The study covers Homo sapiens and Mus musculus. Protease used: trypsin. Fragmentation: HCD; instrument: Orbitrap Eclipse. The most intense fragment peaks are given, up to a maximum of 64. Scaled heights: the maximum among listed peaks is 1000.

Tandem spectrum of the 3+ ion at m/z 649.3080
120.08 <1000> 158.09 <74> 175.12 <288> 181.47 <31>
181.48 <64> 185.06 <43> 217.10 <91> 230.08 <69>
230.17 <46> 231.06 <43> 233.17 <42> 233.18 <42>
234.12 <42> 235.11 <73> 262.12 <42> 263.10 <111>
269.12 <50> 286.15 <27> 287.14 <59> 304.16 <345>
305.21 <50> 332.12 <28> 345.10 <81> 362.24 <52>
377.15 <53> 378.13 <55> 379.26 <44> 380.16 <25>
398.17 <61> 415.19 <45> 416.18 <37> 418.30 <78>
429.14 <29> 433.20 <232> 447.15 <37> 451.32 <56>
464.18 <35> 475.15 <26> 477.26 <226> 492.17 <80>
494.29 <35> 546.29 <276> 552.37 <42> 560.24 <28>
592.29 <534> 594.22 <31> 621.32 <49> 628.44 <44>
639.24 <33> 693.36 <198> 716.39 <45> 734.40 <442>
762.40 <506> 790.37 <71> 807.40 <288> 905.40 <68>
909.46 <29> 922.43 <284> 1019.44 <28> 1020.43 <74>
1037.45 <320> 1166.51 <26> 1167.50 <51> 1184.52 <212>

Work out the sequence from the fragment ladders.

The precursor at m/z 649.3080 with charge 3+ has a neutral mass of 1944.902 Da.

In the y series, reading runs from the C-terminus and begins at water plus a proton (19.018):
y1 175.12: +156.10 = R
y2 304.16: +129.04 = E
y3 433.20: +129.04 = E
y4 546.29: +113.09 = L/I
y5 693.36: +147.07 = F
y6 807.40: +114.04 = N
y7 922.43: +115.03 = D
y8 1037.45: +115.02 = D
y9 1184.52: +147.07 = F
What is left from the last y ion to MH+: 761.39 = an unread stretch

Starting from a proton (1.007), the b series reads from the N-terminus:
b1 362.24: +361.23 = G with the terminal +304.21
b2 477.26: +115.02 = D
b3 592.29: +115.03 = D
b5 762.40: +170.11 = possibly A + V, or G + L/I (order not shown)
b6 909.46: +147.06 = F

So far the sequence reads (+304.21)-GDD{170.11}FDDNFLEER, with masses in place of the unread parts. Any L could be I.

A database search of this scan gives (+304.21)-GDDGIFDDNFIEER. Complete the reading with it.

GI weighs 170.106, for the gap of 170.11.
The whole peptide comes to 1944.903 Da, against 1944.902 measured.

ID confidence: very strong, 99%
Fragment annotation:
ion	m/z
immonium F	120.08
y1-NH3+	158.09
y1+	175.12
int(DN)	230.08
int(DD)	231.06
int(NF-CO)	234.12
int(FD-CO)	235.11
int(NF)	262.12
int(FD)	263.10
y2-H2O+	286.15
y2-NH3+	287.14
y2+	304.16
tag ion	305.21
int(DDN)	345.10
b1+	362.24
int(DNF)	377.15
int(FDD)	378.13
y3-H2O+	415.19
y3-NH3+	416.18
y3+	433.20
b2+	477.26
int(FDDN)	492.17
y4+	546.29
b3+	592.29
y5+	693.36
a5+	734.40
b5+	762.40
y6-NH3+	790.37
y6+	807.40
y7-NH3+	905.40
b6+	909.46
y7+	922.43
y8-H2O+	1019.44
y8-NH3+	1020.43
y8+	1037.45
y9-H2O+	1166.51
y9-NH3+	1167.50
y9+	1184.52